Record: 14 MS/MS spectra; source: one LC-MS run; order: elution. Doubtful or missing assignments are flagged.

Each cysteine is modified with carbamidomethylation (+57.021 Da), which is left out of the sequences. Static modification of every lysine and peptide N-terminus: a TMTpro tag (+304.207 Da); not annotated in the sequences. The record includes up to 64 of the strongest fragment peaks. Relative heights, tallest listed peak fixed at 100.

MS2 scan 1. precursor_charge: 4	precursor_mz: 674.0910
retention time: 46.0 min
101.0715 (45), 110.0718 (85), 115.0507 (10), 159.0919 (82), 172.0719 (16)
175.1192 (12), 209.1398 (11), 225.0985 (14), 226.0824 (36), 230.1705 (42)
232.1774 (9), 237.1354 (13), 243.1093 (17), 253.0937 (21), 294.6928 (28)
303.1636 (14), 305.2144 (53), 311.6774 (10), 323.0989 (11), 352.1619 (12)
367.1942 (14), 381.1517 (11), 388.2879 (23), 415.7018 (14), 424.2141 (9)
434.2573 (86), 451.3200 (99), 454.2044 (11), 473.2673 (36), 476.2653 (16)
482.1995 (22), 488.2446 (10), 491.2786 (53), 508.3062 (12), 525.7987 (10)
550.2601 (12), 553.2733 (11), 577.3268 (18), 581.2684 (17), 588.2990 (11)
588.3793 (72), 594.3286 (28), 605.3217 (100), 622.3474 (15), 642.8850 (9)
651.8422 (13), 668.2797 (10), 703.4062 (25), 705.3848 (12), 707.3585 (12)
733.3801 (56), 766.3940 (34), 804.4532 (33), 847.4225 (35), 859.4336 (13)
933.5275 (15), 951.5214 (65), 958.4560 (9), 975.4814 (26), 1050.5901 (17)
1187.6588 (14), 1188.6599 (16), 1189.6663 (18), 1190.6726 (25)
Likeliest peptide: EGNQNQWTQDHVFTDHK via the M+1 peak
P(correct): 99%
Also possible: none in contention
Annotated peaks: 101.0715 (imm. Q), 110.0718 (imm. H), 159.0919 (imm. W), 172.0719 (internal GN), 209.1398 (internal HV-CO), 225.0985 (internal DH-CO), 237.1354 (internal HV), 243.1093 (internal NQ), 253.0937 (internal DH), 294.6928 (y2++), 305.2144 (whole tag), 352.1619 (internal DHV), 381.1517 (internal QDH), 434.2573 (b1), 451.3200 (y1), 473.2673 (b2-H2O), 476.2653 (y5++), 482.1995 (internal TQDH), 491.2786 (b2), 525.7987 (y6++), 577.3268 (a3), 588.2990 (b3-NH3), 588.3793 (y2), 594.3286 (y7++), 605.3217 (b3), 651.8422 (y8++), 703.4062 (y3), 705.3848 (a4), 707.3585 (y9-NH3++), 733.3801 (b4), 766.3940 (y10++), 804.4532 (y4), 847.4225 (b5), 859.4336 (y11++), 951.5214 (y5), 958.4560 (b6-NH3), 975.4814 (b6), 1050.5901 (y6), 1187.6588 (y7), 1188.6599 (y7 M+1), 1189.6663 (y7 M+2), 1190.6726 (y7 M+3)

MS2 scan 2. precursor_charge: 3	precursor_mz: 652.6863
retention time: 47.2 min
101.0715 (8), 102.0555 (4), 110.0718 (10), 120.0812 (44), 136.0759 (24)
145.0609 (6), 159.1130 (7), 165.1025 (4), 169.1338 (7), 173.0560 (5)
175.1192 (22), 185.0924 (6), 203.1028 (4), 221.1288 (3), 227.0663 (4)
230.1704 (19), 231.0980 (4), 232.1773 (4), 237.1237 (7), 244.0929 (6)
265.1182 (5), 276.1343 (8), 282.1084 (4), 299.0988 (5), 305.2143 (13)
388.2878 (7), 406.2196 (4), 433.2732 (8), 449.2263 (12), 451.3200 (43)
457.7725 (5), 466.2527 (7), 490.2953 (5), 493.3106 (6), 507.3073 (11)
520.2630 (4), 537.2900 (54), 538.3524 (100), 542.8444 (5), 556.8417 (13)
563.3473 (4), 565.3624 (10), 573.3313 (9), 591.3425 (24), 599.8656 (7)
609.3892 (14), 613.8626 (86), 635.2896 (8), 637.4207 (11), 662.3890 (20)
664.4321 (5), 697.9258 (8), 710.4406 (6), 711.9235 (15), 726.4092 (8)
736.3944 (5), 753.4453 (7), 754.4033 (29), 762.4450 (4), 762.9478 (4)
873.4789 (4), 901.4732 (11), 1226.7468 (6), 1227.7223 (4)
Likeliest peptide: QGTYFQDTTASK via the M+1 peak
P(correct): 99%
Also possible: none in contention
Annotated peaks: 101.0715 (imm. Q), 120.0812 (imm. F), 136.0759 (imm. Y), 305.2143 (whole tag), 433.2732 (b1), 451.3200 (y1), 490.2953 (b2), 538.3524 (y2), 563.3473 (a3), 573.3313 (b3-H2O), 591.3425 (b3), 609.3892 (y3), 710.4406 (y4), 726.4092 (a4), 736.3944 (b4-H2O), 754.4033 (b4), 873.4789 (a5), 901.4732 (b5)

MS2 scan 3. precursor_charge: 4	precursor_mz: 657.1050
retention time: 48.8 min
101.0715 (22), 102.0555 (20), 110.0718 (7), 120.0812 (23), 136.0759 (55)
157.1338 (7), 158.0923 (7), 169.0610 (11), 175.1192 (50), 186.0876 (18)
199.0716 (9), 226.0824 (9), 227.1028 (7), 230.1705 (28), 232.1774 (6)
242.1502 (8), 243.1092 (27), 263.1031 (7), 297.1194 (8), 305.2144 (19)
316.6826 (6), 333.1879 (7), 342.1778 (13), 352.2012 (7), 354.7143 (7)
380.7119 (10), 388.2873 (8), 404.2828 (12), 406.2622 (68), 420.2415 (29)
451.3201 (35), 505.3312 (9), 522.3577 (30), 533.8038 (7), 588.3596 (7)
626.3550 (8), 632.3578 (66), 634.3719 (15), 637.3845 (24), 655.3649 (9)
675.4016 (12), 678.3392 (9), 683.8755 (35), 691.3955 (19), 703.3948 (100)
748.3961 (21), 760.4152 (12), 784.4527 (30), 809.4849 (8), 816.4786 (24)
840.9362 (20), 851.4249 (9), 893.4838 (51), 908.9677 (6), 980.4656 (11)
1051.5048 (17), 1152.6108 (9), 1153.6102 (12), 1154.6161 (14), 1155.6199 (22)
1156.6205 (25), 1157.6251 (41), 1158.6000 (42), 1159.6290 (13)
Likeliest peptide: TPEALQGQEGGSVCALKDR via the M+1 peak
P(correct): 98%
Also possible: none in contention
Annotated peaks: 101.0715 (imm. Q), 102.0555 (imm. E), 158.0923 (y1-NH3), 175.1192 (y1), 305.2144 (whole tag), 406.2622 (b1), 533.8038 (y6++), 632.3578 (b3), 655.3649 (y9++), 675.4016 (a4), 683.8755 (y10++), 703.3948 (b4), 748.3961 (y11++), 816.4786 (b5), 840.9362 (y13++), 1159.6290 (b17-NH3++)

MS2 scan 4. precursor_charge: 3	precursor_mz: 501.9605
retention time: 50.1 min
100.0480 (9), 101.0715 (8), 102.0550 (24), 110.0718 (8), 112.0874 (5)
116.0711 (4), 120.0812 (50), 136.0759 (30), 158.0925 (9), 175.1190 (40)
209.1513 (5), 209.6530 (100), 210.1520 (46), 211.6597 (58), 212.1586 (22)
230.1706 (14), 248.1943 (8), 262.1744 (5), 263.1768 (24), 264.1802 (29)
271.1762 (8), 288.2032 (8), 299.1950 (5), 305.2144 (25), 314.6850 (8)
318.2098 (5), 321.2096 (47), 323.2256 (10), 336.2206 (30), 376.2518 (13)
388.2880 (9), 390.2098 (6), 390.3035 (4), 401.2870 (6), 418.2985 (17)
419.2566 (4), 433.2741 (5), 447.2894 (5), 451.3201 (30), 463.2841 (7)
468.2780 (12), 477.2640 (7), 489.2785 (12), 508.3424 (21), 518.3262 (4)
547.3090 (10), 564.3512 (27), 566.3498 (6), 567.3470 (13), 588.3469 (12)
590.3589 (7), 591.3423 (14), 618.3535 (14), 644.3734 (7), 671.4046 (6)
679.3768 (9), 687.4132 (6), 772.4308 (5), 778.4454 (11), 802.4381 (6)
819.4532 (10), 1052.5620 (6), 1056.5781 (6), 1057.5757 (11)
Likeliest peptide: QGGALQNELIR via the M+1 peak
P(correct): 90%
Also possible: none in contention
Annotated peaks: 101.0715 (imm. Q), 102.0550 (imm. E), 112.0874 (imm. R-NH3), 158.0925 (y1-NH3), 175.1190 (y1), 271.1762 (y2-NH3), 288.2032 (y2), 305.2144 (whole tag), 401.2870 (y3), 433.2741 (b1), 590.3589 (a4), 618.3535 (b4), 644.3734 (y5), 772.4308 (y6)

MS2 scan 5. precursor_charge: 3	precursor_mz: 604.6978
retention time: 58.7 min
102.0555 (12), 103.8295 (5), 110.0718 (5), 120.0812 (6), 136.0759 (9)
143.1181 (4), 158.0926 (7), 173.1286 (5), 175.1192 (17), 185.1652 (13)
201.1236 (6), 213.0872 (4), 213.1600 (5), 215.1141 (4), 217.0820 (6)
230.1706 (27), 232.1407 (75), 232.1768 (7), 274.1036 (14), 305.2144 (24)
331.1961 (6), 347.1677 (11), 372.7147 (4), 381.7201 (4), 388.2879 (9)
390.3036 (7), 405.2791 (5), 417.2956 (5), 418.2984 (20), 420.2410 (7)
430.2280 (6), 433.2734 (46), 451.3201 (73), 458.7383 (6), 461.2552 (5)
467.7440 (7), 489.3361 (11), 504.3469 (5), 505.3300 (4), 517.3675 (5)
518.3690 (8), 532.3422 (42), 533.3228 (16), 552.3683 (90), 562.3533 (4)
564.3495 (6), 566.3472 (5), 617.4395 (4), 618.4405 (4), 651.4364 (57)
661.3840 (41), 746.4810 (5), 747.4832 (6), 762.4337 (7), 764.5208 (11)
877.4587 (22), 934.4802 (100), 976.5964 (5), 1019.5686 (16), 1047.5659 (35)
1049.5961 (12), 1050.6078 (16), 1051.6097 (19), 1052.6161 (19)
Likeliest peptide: QVETDGLIVTK via the M+1 peak
P(correct): 99%
Also possible: none in contention
Annotated peaks: 102.0555 (imm. E), 173.1286 (internal VT-CO), 185.1652 (internal IV-CO), 201.1236 (internal VT), 213.1600 (internal IV), 217.0820 (internal TD), 274.1036 (internal TDG), 305.2144 (whole tag), 405.2791 (a1), 433.2734 (b1), 451.3201 (y1), 504.3469 (a2), 532.3422 (b2), 552.3683 (y2), 651.4364 (y3), 661.3840 (b3), 762.4337 (b4), 764.5208 (y4), 877.4587 (b5), 934.4802 (b6), 1019.5686 (a7), 1047.5659 (b7)

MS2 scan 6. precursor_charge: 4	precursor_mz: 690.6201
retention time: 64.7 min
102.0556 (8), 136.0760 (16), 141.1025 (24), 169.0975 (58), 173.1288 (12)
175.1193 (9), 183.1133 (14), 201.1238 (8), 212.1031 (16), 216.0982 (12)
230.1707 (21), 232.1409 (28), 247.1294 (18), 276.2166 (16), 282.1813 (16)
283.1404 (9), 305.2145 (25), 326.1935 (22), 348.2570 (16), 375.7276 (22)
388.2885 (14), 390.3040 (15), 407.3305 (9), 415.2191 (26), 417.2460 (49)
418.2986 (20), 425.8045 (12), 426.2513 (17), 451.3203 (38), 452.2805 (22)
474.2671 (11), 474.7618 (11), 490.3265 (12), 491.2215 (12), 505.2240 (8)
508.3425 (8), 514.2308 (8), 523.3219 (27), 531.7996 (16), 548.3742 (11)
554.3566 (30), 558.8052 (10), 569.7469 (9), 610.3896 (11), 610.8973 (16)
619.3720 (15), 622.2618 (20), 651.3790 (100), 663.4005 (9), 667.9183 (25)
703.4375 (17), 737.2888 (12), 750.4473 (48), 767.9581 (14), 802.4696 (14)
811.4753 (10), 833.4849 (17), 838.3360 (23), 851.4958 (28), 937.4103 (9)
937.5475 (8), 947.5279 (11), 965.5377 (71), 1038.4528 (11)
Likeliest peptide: IKEQLNAESVTVTDMSGDGR via the M+1 peak
P(correct): 99%
Also possible: none in contention
Annotated peaks: 102.0556 (imm. E), 175.1193 (y1), 232.1409 (y2), 305.2145 (whole tag), 390.3040 (a1), 418.2986 (b1), 425.8045 (b2++), 490.3265 (b3++), 491.2215 (y5), 554.3566 (b4++), 610.8973 (b5++), 622.2618 (y6), 667.9183 (b6++), 703.4375 (b7++), 737.2888 (y7), 767.9581 (b8++), 802.4696 (b9-H2O++), 811.4753 (b9++), 838.3360 (y8), 937.4103 (y9), 1038.4528 (y10)

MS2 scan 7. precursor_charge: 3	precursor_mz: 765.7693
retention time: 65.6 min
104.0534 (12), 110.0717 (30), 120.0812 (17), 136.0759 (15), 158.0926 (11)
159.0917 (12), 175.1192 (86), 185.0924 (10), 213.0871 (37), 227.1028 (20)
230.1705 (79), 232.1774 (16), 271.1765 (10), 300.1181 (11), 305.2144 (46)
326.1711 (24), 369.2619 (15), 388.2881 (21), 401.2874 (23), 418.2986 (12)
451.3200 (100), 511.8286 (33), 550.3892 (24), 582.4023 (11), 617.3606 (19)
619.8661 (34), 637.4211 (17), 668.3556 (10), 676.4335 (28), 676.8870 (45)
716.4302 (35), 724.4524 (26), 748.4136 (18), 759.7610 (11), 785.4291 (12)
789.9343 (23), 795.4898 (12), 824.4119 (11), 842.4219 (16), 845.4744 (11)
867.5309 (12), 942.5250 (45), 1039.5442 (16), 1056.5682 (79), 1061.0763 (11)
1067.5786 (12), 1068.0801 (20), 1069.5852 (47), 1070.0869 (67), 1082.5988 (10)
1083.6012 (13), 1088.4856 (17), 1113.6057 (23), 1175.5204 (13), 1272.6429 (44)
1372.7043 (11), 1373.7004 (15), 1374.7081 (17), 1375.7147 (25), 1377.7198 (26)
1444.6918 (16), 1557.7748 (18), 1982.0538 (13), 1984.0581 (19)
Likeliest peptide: KLGDTDNPEVSELLR via the M+1 peak
P(correct): 99%
Also possible: none in contention
Annotated peaks: 158.0926 (y1-NH3), 175.1192 (y1), 271.1765 (y2-NH3), 305.2144 (whole tag), 326.1711 (internal PEV), 369.2619 (b1++), 401.2874 (y3), 511.8286 (b4++), 617.3606 (y5), 619.8661 (b6++), 676.8870 (b7++), 716.4302 (y6), 759.7610 (prec-NH3+++), 789.9343 (b9++), 845.4744 (y7), 942.5250 (y8), 1039.5442 (y9-NH3), 1056.5682 (y9), 1272.6429 (y11), 1444.6918 (y13), 1557.7748 (y14)

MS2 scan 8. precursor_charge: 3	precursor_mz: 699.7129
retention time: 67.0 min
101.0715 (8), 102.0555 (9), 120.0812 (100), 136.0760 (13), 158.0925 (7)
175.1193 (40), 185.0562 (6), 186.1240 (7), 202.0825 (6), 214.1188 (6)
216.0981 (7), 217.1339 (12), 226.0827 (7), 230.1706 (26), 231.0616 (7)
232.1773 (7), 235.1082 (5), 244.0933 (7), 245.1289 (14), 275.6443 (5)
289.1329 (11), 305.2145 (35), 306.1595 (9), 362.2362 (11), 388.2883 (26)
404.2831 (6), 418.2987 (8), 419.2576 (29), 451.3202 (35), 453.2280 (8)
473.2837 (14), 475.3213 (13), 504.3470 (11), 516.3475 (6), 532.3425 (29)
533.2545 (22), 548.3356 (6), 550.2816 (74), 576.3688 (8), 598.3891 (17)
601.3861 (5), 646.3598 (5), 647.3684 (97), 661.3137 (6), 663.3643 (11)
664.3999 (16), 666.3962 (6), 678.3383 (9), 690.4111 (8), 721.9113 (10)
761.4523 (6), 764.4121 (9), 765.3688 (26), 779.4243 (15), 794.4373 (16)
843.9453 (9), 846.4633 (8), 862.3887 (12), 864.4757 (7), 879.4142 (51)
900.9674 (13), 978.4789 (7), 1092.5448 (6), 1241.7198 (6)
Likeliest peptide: GITNSSLNEDYFK via the M+1 peak
P(correct): 95%
Also possible: none in contention
Annotated peaks: 102.0555 (imm. E), 120.0812 (imm. F), 136.0760 (imm. Y), 305.2145 (whole tag), 362.2362 (b1), 451.3202 (y1), 475.3213 (b2), 576.3688 (b3), 598.3891 (y2), 690.4111 (b4), 761.4523 (y3), 846.4633 (b6-H2O), 864.4757 (b6)

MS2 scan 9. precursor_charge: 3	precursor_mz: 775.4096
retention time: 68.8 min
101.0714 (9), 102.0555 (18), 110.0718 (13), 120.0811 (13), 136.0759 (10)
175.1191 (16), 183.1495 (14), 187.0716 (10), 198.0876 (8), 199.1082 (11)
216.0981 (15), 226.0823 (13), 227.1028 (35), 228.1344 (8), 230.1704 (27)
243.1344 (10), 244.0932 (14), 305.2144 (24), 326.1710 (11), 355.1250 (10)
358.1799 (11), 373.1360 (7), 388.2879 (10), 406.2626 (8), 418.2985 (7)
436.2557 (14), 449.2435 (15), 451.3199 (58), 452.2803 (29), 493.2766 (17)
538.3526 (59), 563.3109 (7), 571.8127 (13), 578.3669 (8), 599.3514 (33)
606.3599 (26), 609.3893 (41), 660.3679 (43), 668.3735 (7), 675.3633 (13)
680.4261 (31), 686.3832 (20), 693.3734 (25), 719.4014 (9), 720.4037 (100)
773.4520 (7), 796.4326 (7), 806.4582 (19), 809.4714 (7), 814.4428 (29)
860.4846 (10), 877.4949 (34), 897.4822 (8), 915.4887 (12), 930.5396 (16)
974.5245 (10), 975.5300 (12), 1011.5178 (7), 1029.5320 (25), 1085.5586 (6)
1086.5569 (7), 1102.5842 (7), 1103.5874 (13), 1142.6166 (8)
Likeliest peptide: FFSQTNLEENEAASK via the M+1 peak
P(correct): 98%
Also possible: none in contention
Annotated peaks: 101.0714 (imm. Q), 102.0555 (imm. E), 120.0811 (imm. F), 305.2144 (whole tag), 355.1250 (internal EEN-H2O), 373.1360 (internal EEN), 451.3199 (y1), 452.2803 (b1), 538.3526 (y2), 599.3514 (b2), 609.3893 (y3), 668.3735 (b3-H2O), 680.4261 (y4), 686.3832 (b3), 796.4326 (b4-H2O), 809.4714 (y5), 814.4428 (b4), 897.4822 (b5-H2O), 915.4887 (b5), 1011.5178 (b6-H2O), 1029.5320 (b6), 1142.6166 (b7)

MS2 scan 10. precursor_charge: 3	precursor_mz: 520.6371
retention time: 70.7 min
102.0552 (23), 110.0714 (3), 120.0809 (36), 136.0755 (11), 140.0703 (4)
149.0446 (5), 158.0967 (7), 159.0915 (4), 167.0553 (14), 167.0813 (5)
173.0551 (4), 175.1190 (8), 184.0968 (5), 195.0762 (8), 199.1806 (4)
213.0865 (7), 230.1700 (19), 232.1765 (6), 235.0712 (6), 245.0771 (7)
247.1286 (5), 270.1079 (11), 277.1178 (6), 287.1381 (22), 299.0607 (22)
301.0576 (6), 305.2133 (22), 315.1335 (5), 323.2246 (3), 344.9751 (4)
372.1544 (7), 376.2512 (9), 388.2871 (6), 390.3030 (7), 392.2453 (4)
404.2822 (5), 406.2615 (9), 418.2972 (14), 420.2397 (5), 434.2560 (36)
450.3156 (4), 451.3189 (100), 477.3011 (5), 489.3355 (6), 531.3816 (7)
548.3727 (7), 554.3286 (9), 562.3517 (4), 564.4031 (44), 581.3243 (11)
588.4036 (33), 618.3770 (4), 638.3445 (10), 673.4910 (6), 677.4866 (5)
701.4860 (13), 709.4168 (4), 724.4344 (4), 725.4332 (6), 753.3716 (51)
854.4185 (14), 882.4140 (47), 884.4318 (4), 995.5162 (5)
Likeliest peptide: EFGDELLK via the M+1 peak
P(correct): 99%
Also possible: none in contention
Annotated peaks: 102.0552 (imm. E), 120.0809 (imm. F), 173.0551 (internal GD), 245.0771 (internal DE), 305.2133 (whole tag), 406.2615 (a1), 434.2560 (b1), 451.3189 (y1), 564.4031 (y2), 581.3243 (b2), 638.3445 (b3), 677.4866 (y3), 753.3716 (b4), 854.4185 (a5), 882.4140 (b5)

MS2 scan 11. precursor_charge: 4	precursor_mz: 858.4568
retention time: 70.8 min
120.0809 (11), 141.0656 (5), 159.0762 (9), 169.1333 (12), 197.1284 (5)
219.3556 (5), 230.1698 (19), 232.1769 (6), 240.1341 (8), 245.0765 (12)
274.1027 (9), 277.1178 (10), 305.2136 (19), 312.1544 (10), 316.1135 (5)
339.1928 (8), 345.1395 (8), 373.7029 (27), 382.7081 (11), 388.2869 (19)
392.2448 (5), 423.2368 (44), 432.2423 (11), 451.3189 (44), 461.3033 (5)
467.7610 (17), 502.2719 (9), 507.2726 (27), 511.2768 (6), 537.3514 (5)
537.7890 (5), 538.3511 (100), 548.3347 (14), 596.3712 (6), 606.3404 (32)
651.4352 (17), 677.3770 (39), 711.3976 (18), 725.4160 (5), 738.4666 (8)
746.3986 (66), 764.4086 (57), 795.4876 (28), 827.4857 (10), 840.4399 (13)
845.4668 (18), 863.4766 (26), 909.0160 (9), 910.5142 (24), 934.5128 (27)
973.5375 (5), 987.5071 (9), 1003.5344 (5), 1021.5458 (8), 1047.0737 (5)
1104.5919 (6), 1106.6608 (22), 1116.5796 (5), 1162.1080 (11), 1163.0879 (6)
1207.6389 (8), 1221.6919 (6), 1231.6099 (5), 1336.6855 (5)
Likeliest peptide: SDVASVASADEFEYKDPVDGSISK via the M+2 peak
P(correct): 99%
Also possible: none in contention
Annotated peaks: 120.0809 (imm. F), 141.0656 (internal AS-H2O), 159.0762 (internal AS), 169.1333 (internal PV-CO), 197.1284 (internal PV), 245.0765 (internal DE), 274.1027 (internal SAD), 277.1178 (internal EF), 305.2136 (whole tag), 312.1544 (internal DPV), 316.1135 (internal ADE), 345.1395 (internal ASAD), 392.2448 (b1), 451.3189 (y1), 507.2726 (b2), 538.3511 (y2), 548.3347 (internal KD), 596.3712 (internal YK), 606.3404 (b3), 651.4352 (y3), 677.3770 (b4), 711.3976 (internal YKD), 725.4160 (internal EYK), 738.4666 (y4), 746.3986 (b5-H2O), 764.4086 (b5), 795.4876 (y5), 827.4857 (y10++), 840.4399 (internal EYKD), 845.4668 (b6-H2O), 863.4766 (b6), 909.0160 (y11++), 910.5142 (y6), 934.5128 (b7), 973.5375 (y12++), 1003.5344 (b8-H2O), 1021.5458 (b8), 1047.0737 (y13++)

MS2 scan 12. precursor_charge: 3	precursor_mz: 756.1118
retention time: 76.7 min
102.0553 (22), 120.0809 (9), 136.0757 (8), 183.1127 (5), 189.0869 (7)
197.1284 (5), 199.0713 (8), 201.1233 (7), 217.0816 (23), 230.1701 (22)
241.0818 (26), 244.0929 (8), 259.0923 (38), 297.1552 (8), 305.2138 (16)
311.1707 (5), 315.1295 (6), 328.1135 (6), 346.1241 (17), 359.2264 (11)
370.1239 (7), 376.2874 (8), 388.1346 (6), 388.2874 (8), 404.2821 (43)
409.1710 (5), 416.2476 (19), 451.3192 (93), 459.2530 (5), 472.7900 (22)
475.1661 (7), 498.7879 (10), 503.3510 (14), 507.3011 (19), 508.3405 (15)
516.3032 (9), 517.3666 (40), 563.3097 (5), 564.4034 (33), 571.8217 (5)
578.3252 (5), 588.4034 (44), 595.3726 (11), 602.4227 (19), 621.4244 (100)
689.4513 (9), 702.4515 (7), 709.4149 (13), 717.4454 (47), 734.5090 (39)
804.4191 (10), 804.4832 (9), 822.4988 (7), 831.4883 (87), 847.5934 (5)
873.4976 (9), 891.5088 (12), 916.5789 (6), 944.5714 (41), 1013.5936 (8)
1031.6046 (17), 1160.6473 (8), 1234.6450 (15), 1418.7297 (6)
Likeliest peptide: VIAENLSEEEIIGLK via the M+1 peak
P(correct): 99%
Also possible: none in contention
Annotated peaks: 102.0553 (imm. E), 183.1127 (internal LS-H2O), 189.0869 (internal SE-CO), 199.0713 (internal SE-H2O), 201.1233 (internal LS), 217.0816 (internal SE), 241.0818 (internal EE-H2O), 244.0929 (internal EN), 259.0923 (internal EE), 305.2138 (whole tag), 315.1295 (internal AEN), 328.1135 (internal SEE-H2O), 346.1241 (internal SEE), 370.1239 (internal EEE-H2O), 376.2874 (a1), 388.1346 (internal EEE), 404.2821 (b1), 451.3192 (y1), 475.1661 (internal SEEE), 517.3666 (b2), 564.4034 (y2), 588.4034 (b3), 621.4244 (y3), 689.4513 (a4), 709.4149 (y10-NH3++), 717.4454 (b4), 734.5090 (y4), 831.4883 (b5), 847.5934 (y5), 916.5789 (a6), 944.5714 (b6), 1013.5936 (b7-H2O), 1031.6046 (b7), 1160.6473 (b8), 1418.7297 (b10)

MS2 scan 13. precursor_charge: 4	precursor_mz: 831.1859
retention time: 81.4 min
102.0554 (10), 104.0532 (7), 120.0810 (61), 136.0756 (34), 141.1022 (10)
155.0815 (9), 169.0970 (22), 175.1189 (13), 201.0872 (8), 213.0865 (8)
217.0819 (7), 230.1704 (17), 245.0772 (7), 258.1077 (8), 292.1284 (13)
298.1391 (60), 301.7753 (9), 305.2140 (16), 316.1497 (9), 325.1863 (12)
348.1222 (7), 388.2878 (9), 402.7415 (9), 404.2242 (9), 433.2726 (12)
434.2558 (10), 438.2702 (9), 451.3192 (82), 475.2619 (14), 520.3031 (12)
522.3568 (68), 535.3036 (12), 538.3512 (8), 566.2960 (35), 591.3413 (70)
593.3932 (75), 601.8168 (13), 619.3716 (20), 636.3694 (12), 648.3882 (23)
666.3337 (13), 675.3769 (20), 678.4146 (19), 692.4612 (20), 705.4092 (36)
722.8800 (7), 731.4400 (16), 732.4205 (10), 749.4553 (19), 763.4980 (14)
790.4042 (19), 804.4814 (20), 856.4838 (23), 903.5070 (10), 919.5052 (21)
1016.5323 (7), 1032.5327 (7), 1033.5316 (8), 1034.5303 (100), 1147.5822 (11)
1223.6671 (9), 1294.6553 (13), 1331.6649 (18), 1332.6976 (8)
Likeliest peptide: ETLGVDDPAEIMFVTDVYQEAVAAK via the M+2 peak
P(correct): 80%
Also possible: ETLGVDDPAEIMFVTDVYQ(deam)EAVAAK via the M+1 peak, 20%
Annotated peaks (best match): 102.0554 (imm. E), 104.0532 (imm. M), 120.0810 (imm. F), 136.0756 (imm. Y), 141.1022 (internal PA-CO), 169.0970 (internal PA), 201.0872 (internal AE), 213.0865 (internal DP), 217.0819 (internal TD), 258.1077 (internal QE), 292.1284 (internal YQ), 298.1391 (internal PAE), 305.2140 (whole tag), 316.1497 (internal VTD), 434.2558 (b1), 451.3192 (y1), 522.3568 (y2), 535.3036 (b2), 593.3932 (y3), 648.3882 (b3), 692.4612 (y4), 705.4092 (b4), 763.4980 (y5), 804.4814 (b5), 919.5052 (b6), 1034.5303 (b7), 1331.6649 (b10)

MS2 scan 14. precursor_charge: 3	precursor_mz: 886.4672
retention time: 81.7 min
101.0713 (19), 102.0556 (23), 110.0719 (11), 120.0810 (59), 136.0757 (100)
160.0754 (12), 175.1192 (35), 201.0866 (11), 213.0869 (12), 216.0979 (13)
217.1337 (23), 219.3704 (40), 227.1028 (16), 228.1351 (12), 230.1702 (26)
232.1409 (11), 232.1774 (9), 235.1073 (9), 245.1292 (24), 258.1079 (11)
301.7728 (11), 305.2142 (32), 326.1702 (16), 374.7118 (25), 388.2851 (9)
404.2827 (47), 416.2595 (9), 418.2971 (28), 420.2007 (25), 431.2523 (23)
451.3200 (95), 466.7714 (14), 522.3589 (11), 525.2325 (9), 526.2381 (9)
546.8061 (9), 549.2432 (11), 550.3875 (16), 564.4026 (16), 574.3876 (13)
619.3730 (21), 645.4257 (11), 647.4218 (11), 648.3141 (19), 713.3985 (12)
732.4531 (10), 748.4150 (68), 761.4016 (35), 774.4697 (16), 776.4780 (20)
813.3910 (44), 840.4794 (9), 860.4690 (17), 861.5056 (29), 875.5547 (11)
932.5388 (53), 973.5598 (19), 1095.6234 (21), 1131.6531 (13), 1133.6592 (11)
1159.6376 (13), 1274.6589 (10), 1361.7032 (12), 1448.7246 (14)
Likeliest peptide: VSQELAYLSSDADLVIVEGMGR via the M+1 peak
P(correct): 99%
Also possible: none in contention
Annotated peaks: 101.0713 (imm. Q), 102.0556 (imm. E), 136.0757 (imm. Y), 175.1192 (y1), 232.1409 (y2), 305.2142 (whole tag), 404.2827 (b1), 420.2007 (y4), 549.2432 (y5), 619.3730 (b3), 648.3141 (y6), 748.4150 (b4), 761.4016 (y7), 860.4690 (y8), 861.5056 (b5), 932.5388 (b6), 973.5598 (y9), 1274.6589 (y12), 1448.7246 (y14)

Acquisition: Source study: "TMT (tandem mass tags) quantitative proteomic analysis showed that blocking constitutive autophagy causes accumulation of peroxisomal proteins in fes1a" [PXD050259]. The biological material was derived from Arabidopsis thaliana. Recorded for this sample: material: seedlings; medium: MS solid medium. The protease here was trypsin. Spectra from Q Exactive HF, fragmentation method HCD.